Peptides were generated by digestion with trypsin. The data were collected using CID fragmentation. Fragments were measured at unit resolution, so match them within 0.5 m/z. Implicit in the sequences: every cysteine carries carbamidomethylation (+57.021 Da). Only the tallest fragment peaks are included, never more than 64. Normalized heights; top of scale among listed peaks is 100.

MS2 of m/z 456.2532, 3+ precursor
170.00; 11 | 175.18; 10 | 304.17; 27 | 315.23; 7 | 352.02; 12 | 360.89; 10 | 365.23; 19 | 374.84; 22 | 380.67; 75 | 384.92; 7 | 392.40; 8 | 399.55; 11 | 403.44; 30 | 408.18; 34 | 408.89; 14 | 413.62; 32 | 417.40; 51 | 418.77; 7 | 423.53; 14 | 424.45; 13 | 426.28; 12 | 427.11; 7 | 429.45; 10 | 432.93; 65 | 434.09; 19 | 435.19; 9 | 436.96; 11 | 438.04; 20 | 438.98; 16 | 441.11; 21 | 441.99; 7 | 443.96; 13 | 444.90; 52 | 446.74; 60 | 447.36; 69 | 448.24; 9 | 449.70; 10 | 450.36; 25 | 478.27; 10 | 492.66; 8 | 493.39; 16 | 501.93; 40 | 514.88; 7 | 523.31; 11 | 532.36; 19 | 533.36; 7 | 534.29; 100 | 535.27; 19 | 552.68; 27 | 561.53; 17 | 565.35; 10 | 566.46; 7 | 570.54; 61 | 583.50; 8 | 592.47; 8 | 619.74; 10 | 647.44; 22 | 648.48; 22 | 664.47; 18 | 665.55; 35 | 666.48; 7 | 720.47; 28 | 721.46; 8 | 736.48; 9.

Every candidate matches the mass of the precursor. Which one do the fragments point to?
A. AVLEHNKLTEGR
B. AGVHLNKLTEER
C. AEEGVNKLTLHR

Candidate B: AGVHLNKLTEER.

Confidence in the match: 99%
Interpreted peaks: 175.18 y1; 304.17 y2; 534.29 y4; 647.44 y5; 501.93 y8 2+; 570.54 y9 2+; 380.67 y9 3+; 413.62 y10 3+; 648.48 y11 2+; 432.93 y11 3+; 365.23 b4; 478.27 b5; 720.47 b7; 360.89 b7 2+; 417.40 b8 2+; 532.36 b10 2+; 535.27 y4 isotope; 721.46 b7 isotope